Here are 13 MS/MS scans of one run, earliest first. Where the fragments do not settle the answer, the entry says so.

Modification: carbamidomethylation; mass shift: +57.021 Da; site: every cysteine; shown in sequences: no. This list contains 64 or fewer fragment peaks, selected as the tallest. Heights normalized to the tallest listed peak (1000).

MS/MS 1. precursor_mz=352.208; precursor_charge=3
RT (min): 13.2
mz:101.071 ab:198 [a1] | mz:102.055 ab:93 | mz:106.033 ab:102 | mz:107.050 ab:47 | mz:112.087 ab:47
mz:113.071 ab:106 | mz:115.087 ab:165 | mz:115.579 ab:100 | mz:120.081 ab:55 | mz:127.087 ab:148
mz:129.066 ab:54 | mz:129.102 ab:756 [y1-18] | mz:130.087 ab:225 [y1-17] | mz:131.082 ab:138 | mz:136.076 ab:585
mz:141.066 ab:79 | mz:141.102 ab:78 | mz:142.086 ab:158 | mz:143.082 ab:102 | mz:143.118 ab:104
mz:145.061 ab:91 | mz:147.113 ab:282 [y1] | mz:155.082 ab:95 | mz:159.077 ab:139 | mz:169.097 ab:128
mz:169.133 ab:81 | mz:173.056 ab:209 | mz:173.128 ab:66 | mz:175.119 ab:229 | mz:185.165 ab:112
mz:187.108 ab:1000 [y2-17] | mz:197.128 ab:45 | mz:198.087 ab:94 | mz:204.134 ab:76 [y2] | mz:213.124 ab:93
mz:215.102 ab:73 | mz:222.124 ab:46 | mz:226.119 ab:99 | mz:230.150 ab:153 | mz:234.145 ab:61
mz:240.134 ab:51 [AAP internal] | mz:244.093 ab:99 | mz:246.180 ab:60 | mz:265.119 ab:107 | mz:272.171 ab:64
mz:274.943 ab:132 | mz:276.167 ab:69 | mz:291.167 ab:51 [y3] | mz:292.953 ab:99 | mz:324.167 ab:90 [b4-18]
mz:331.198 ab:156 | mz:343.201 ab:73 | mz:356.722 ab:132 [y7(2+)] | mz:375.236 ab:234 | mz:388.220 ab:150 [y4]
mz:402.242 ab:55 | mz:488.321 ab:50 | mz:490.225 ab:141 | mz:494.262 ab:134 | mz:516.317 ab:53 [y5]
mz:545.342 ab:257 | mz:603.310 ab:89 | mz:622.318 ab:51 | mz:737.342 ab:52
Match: QAAAPVKPSGK as its M+1 isotope
How sure: very high, 99%
Calculated mass: 1052.5978 Da | Cleavages seen: 6 of 10

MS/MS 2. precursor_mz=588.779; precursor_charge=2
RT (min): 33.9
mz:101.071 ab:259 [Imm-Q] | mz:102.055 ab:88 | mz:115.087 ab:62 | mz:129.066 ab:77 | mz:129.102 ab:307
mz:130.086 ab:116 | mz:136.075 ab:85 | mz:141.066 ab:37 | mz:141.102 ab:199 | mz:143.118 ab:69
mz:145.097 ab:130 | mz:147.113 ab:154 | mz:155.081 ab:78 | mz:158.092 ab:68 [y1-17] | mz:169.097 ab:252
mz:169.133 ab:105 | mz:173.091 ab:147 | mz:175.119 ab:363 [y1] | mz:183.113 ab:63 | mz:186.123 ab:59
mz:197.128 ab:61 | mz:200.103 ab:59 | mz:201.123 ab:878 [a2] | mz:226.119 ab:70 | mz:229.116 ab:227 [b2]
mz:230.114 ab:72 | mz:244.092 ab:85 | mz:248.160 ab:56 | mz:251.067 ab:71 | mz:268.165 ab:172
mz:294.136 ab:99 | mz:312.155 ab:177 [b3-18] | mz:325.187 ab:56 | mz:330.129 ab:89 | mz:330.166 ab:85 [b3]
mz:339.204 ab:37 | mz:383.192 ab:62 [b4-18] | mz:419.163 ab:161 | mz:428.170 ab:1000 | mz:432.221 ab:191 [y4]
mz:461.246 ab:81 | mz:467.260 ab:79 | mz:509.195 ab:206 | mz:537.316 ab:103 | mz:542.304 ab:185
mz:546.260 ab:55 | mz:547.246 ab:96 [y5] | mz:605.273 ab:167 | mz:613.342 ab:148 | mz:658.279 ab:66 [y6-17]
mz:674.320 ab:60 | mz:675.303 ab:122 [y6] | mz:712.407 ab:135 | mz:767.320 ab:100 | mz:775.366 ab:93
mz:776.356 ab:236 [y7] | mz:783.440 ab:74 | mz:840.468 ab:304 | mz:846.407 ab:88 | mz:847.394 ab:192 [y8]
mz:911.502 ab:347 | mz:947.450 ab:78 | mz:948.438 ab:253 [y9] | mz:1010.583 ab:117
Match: DITATQN(+0.98)AADR
How sure: high, 90%
Runners-up: DITATQ(+0.98)NAADR, very low, 5%
The peaks do not settle the modification site.
Calculated mass: 1175.5418 Da | Cleavages seen: 7 of 10

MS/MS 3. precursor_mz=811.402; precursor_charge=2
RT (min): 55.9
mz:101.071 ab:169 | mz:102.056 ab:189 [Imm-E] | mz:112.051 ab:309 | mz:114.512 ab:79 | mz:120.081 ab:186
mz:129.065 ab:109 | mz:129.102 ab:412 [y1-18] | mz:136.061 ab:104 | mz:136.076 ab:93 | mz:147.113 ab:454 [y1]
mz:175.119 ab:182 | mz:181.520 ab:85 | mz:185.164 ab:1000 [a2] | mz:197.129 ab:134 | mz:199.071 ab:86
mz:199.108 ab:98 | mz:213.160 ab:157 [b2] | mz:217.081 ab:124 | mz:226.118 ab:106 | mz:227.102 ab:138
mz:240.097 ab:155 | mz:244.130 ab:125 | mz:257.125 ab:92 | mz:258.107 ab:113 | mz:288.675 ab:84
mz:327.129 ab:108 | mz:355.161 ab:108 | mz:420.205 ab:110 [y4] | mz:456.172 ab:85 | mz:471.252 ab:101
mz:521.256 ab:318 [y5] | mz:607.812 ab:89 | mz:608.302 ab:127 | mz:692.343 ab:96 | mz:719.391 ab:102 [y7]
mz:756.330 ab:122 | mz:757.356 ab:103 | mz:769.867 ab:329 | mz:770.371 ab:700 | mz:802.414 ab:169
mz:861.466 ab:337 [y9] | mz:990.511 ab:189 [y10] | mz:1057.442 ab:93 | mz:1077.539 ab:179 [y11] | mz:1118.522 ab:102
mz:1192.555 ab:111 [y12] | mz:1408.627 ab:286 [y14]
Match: LVSEDSEAAVVTSGEK as its M+1 isotope
How sure: very high, 99%
Calculated mass: 1619.7890 Da | Cleavages seen: 9 of 15

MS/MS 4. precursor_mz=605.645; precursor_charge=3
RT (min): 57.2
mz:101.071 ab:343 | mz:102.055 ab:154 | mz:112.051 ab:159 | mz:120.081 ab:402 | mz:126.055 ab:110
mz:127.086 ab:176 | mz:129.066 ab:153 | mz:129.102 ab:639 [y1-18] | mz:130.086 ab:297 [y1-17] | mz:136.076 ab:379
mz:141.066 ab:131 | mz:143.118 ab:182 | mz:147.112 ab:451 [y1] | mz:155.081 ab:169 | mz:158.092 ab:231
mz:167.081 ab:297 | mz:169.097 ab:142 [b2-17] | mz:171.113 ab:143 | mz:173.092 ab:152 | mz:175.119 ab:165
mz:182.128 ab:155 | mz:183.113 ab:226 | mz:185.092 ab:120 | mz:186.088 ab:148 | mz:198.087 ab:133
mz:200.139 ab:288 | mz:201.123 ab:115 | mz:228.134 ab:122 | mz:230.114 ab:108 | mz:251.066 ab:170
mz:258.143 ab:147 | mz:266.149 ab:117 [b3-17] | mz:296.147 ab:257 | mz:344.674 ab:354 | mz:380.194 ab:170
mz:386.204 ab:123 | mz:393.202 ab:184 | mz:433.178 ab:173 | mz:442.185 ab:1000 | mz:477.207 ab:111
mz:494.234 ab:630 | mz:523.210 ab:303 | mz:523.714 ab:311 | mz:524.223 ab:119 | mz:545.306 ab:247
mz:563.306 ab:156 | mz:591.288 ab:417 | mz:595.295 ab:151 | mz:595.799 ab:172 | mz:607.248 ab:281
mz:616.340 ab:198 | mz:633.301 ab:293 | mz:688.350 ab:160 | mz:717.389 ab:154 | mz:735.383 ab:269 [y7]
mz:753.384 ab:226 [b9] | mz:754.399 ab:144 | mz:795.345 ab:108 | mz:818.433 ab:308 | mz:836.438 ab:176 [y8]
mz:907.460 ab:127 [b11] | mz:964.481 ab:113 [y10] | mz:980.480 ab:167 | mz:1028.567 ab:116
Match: KGPPGTGTGPGATDSVSSLK as its M+1 isotope
How sure: high, 85%
Calculated mass: 1812.9218 Da | Cleavages seen: 6 of 19

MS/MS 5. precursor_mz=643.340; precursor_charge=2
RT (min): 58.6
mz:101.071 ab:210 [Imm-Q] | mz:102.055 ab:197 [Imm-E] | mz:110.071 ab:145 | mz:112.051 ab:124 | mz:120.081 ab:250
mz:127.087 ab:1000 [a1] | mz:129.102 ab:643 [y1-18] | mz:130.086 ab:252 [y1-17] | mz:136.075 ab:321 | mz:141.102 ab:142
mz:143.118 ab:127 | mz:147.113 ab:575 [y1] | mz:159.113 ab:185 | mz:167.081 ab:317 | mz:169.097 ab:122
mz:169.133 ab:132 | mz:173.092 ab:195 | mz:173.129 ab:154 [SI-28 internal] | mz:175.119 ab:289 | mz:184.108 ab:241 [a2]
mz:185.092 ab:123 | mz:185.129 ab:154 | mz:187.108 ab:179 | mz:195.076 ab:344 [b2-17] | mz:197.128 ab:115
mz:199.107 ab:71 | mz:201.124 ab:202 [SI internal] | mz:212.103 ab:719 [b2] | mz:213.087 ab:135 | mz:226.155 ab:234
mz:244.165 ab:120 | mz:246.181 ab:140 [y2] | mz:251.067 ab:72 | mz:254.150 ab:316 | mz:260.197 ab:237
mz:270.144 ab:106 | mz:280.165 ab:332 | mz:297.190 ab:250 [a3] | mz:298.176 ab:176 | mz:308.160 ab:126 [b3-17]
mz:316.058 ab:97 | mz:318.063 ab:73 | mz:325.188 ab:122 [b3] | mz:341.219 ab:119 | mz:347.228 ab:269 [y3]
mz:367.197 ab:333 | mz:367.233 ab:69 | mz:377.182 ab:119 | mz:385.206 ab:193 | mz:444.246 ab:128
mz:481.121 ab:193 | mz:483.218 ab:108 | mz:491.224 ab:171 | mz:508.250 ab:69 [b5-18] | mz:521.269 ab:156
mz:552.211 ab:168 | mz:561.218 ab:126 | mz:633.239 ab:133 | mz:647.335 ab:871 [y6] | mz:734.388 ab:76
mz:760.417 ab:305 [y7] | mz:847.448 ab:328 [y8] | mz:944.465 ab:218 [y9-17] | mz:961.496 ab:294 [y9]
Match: (+26.02)-QGLNSIGNETVK
How sure: high, 85%
Calculated mass: 1284.6674 Da | Cleavages seen: 8 of 11

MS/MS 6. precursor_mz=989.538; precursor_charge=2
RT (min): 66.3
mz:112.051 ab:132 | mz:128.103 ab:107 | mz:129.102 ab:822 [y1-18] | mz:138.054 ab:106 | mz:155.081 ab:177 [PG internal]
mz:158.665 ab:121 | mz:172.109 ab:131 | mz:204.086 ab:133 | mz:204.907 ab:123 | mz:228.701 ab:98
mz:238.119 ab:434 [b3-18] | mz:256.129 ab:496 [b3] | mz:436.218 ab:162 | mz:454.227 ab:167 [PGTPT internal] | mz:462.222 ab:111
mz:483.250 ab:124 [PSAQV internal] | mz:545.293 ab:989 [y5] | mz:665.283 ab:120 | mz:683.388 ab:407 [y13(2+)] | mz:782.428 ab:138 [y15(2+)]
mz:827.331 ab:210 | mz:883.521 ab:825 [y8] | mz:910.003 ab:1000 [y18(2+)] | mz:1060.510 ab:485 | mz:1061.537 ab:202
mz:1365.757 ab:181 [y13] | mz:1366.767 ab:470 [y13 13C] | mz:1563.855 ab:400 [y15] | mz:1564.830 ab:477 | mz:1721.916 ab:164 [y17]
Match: SAPGTPTPSAQVPIKPDVSK as its M+1 isotope
How sure: high, 90%
Calculated mass: 1976.0579 Da | Cleavages seen: 6 of 19

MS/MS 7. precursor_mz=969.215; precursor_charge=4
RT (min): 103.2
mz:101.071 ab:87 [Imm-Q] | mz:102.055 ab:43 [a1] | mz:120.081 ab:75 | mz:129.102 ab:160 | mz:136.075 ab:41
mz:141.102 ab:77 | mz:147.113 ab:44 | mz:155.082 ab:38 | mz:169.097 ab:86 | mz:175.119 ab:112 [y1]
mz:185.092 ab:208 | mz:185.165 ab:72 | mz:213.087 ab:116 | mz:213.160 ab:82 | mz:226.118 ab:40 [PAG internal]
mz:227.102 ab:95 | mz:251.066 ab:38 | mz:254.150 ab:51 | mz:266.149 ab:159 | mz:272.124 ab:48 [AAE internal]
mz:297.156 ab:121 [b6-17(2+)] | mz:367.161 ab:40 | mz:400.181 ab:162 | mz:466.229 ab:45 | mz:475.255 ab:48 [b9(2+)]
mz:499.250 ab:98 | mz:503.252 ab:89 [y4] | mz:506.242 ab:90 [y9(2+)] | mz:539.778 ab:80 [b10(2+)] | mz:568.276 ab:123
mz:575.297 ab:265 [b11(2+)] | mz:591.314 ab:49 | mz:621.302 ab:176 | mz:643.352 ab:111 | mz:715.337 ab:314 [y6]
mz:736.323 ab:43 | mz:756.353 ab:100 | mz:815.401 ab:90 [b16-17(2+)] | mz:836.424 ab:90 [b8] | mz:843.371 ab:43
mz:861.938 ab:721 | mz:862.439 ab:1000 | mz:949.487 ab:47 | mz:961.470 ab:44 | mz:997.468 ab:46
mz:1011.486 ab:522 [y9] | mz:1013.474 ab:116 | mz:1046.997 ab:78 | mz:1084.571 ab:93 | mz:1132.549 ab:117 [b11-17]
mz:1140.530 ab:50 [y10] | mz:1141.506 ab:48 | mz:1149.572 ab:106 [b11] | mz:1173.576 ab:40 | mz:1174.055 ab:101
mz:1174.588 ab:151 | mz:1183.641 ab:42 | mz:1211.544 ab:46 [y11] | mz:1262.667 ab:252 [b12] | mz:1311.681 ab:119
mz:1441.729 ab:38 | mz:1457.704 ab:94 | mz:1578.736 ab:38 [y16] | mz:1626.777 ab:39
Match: EGRPVAPELEALPEASEEEASTPAGAAAEPAQPDAEQR as its M+3 isotope
How sure: high, 90%
Calculated mass: 3869.8191 Da | Cleavages seen: 12 of 37

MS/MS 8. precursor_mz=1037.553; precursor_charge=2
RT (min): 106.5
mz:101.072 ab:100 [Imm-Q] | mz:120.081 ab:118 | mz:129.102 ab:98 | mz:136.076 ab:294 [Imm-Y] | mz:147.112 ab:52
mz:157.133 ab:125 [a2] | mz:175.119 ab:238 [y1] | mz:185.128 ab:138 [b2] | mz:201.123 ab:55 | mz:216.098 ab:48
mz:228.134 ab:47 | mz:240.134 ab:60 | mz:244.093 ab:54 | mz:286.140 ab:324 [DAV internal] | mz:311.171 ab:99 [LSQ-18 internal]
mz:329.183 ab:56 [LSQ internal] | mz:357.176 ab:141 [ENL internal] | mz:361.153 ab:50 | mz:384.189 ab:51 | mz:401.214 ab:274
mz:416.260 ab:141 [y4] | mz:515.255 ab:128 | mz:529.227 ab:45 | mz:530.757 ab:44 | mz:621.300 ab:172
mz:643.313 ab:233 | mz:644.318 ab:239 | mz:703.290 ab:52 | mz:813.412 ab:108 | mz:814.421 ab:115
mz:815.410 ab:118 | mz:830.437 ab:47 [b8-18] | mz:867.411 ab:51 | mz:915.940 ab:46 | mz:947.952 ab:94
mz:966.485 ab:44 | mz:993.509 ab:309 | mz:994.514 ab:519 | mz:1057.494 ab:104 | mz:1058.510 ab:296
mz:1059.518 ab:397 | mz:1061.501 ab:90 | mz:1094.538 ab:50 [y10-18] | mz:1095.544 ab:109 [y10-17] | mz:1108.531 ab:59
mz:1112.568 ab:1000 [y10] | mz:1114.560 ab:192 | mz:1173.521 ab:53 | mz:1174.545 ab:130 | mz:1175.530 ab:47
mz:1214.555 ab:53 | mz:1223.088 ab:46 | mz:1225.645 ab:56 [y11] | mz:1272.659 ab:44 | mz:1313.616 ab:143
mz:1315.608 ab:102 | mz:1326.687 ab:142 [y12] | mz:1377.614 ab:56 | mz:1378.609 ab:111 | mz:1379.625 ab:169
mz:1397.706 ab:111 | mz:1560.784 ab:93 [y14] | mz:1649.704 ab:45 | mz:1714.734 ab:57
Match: AILSQYATIPQENLDAVAR as its M+1 isotope
How sure: high, 90%
Calculated mass: 2072.0902 Da | Cleavages seen: 7 of 18

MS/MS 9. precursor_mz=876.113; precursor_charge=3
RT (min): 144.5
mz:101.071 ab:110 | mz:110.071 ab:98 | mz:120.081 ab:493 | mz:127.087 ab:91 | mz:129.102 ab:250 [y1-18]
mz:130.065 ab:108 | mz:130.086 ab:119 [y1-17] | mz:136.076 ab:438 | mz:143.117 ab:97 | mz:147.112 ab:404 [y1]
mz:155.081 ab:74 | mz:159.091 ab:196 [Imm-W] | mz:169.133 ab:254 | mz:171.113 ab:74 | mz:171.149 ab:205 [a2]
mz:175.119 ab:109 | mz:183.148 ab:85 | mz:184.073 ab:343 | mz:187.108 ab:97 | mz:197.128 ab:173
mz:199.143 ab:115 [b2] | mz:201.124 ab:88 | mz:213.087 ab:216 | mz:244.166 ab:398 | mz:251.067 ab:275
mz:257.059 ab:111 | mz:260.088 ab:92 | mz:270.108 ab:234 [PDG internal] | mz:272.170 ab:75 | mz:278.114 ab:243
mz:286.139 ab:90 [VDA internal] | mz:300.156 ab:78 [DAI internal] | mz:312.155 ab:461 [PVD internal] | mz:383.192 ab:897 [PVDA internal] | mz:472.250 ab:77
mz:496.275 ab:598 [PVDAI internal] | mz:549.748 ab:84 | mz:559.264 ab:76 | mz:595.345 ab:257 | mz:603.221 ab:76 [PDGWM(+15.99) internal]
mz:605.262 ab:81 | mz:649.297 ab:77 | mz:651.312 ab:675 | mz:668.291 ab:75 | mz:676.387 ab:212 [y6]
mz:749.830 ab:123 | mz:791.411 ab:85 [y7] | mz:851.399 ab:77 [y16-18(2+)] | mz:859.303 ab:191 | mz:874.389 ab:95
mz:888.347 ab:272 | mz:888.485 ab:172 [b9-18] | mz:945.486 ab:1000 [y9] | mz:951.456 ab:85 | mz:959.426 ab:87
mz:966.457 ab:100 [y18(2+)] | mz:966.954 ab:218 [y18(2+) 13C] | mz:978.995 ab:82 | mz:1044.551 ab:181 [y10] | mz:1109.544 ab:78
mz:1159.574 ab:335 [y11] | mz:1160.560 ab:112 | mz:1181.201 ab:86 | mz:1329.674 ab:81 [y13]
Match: VVPVDAIPDGWM(+15.99)GLDVGPDSSELIK as its M+1 isotope
How sure: moderate, 70%
Runners-up: VVPVDAIPDGW(+15.99)MGLDVGPDSSELIK as its M+1 isotope, very low, 15%
The peaks do not settle the modification site.

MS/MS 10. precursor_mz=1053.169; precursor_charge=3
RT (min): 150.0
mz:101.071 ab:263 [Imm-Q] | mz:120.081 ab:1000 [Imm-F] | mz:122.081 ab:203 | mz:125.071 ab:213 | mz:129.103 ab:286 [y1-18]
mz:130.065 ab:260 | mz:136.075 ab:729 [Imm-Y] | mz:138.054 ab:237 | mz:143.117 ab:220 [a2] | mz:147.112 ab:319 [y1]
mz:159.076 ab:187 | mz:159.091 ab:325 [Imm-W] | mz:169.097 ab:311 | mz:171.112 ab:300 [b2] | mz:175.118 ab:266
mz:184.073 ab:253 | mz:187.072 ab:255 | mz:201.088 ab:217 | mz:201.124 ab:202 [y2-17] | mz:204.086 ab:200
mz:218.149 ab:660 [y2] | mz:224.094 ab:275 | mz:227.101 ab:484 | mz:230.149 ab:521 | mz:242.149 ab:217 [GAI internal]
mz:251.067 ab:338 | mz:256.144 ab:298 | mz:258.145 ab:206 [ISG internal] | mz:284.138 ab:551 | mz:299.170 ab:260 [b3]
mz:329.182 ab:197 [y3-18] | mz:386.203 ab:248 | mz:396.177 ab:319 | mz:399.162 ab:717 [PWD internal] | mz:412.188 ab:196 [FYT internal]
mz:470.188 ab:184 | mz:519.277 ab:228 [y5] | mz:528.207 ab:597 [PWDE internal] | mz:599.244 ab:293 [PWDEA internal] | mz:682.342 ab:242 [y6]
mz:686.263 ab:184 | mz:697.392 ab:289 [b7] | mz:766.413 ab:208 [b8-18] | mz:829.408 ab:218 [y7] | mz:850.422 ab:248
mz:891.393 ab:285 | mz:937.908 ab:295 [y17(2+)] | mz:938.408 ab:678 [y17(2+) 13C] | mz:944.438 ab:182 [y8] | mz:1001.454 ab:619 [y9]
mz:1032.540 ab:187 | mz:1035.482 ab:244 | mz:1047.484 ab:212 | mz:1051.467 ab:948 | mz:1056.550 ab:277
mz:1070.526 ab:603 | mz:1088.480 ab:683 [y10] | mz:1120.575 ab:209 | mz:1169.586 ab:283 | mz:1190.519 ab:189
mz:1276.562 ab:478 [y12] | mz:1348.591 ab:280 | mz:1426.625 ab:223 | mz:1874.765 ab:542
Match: GLQVDIASISGGAIPWDEASTSGDFYTAEAK as its M+1 isotope
How sure: high, 90%
Calculated mass: 3155.4935 Da | Cleavages seen: 13 of 30

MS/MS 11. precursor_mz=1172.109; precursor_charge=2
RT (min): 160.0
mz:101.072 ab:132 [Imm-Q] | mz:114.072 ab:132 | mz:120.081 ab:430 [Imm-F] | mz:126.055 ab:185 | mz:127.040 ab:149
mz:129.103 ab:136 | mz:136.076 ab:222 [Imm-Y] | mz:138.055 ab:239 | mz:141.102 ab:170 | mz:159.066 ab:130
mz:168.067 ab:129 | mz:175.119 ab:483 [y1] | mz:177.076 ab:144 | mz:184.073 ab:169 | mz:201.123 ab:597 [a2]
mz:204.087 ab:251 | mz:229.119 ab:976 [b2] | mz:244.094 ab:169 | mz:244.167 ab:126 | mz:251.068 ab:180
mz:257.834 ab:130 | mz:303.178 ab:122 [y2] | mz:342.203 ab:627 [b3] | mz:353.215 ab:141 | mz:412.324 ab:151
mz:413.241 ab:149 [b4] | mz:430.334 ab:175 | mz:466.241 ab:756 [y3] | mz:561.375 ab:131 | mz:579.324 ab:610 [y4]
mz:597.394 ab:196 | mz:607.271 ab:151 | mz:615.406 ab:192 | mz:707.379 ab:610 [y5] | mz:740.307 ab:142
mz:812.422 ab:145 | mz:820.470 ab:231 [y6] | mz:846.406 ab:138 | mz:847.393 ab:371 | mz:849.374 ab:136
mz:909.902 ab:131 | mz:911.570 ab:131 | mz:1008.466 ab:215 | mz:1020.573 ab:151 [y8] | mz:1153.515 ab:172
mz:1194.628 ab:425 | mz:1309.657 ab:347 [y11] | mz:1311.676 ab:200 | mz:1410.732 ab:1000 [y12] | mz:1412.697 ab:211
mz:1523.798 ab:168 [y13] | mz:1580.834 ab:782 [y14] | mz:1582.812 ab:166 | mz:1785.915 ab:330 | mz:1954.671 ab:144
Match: DLLAGSGFGLTDSSSLLQLYQR as its M+2 isotope
How sure: very high, 99%
Calculated mass: 2340.1961 Da | Cleavages seen: 14 of 21

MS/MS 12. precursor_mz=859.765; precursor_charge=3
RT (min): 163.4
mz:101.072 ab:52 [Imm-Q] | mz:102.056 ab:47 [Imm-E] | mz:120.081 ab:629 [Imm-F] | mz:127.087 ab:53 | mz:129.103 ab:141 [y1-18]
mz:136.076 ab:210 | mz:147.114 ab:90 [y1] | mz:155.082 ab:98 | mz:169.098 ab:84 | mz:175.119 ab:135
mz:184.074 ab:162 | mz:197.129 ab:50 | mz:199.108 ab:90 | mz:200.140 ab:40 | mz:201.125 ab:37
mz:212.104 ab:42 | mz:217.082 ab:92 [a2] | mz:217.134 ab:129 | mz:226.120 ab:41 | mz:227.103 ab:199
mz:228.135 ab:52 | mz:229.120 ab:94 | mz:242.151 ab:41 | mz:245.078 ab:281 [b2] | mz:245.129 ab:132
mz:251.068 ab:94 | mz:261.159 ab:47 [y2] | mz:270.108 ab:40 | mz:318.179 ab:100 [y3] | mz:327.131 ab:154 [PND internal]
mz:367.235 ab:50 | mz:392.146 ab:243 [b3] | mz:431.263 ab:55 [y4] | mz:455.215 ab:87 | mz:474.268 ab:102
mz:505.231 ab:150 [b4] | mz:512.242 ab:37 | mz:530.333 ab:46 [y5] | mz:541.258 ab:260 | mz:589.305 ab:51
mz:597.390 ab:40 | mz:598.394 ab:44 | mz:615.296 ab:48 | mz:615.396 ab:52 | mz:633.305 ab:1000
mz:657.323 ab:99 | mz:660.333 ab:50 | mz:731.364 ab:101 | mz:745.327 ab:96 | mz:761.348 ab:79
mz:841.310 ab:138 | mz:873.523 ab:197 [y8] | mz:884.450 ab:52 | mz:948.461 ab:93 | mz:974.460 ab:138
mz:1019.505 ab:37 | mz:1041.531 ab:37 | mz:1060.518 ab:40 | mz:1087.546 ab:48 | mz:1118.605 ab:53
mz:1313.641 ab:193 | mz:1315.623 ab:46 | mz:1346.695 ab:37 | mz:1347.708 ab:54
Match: DEFLIQASPNDPDNFPFVVLGNK as its M+1 isotope
How sure: high, 90%
Runners-up: DEFLIQASPNDPDN(+0.98)FPFVVLGNK, very low, 5%
The extra dalton could be deamidation or an isotope peak.
Calculated mass: 2575.2595 Da | Cleavages seen: 9 of 22

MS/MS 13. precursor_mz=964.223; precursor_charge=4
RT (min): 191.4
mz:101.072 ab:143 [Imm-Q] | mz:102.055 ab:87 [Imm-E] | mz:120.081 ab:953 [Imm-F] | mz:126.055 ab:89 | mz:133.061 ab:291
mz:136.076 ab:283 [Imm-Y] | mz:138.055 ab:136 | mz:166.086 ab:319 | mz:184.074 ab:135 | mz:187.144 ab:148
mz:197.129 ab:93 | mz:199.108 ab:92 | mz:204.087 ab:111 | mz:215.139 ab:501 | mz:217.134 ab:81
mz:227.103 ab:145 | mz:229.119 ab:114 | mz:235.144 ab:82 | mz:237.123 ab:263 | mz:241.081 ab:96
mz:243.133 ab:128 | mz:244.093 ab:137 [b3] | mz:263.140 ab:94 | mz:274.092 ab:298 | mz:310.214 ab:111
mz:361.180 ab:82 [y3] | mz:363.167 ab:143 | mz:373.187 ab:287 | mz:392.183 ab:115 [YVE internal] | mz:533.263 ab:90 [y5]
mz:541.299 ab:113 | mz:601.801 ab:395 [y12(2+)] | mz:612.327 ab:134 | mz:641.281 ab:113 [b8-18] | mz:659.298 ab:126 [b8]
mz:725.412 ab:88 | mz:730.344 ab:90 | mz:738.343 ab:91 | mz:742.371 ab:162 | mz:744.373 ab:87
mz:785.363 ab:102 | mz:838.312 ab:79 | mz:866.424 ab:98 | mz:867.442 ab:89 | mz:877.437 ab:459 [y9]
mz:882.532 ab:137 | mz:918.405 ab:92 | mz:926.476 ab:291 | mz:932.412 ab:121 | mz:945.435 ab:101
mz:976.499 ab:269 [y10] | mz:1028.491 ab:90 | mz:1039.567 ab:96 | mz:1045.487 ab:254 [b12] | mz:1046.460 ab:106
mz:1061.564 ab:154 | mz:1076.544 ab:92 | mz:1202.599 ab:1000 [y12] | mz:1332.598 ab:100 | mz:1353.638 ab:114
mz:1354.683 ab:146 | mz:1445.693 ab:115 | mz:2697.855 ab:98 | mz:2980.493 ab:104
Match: ADGGSATVGITDFAQEELGDLVYVELPEVGSTVTAGER as its M+1 isotope
How sure: low, 60%

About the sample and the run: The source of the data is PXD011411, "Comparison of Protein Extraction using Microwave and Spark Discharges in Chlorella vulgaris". The sample originates from Chlorella vulgaris. Sample details: material: whole cells; treatment: spark discharge; extract: pellet; time: directly processed. Proteins were cut into peptides with trypsin. Recorded with HCD fragmentation (instrument: Q Exactive).